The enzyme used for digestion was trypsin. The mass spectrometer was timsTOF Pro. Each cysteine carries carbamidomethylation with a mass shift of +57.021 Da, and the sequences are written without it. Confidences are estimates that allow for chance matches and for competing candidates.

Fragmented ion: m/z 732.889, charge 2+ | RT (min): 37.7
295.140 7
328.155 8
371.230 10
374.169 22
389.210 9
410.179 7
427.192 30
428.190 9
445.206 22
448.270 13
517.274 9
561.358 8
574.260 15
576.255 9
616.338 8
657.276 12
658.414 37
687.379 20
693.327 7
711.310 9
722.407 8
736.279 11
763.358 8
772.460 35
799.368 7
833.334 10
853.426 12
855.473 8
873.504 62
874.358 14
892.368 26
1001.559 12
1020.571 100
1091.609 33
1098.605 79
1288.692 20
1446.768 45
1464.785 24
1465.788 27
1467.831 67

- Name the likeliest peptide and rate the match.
  SANTAFTNPISTLK
Probability: 0.99

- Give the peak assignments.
  b4 (374.17), b5-H2O (427.19), b5 (445.21), y4 (448.27), y5 (561.36), b6-H2O (574.26), y6 (658.41), b7 (693.33), y7 (772.46), y8 (873.50), y9 (1020.57), y10 (1091.61), y12-H2O (1288.69)

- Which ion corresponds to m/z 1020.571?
  m/z 1020.571 represents y9, namely the last 9 residues (FTNPISTLK), charge 1+.

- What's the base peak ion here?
  The m/z 1020.571 peak is y9, meaning the last 9 residues (FTNPISTLK), charge 1+.